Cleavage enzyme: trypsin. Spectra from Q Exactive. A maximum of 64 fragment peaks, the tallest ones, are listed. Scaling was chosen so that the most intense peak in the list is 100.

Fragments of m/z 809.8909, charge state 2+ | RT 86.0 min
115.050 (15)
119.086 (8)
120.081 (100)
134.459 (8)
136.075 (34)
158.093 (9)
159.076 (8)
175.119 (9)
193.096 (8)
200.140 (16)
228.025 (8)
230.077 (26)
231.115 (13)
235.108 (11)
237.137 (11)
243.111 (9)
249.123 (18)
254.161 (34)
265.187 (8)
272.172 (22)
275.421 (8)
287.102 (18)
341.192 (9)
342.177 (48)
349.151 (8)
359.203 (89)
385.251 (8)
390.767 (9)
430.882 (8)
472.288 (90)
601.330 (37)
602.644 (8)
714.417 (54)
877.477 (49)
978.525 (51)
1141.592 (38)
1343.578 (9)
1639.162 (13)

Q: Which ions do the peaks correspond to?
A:
359.20 y3
472.29 y4
601.33 y5
714.42 y6
877.48 y7
978.53 y8
1141.59 y9
115.05 b2
230.08 b3
341.19 y3-H2O
342.18 y3-NH3
249.12 internal FT
254.16 internal PR
120.08 imm(F)
136.08 imm(Y)

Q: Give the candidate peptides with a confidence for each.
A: GGDFTYTYLEIPRS [99%]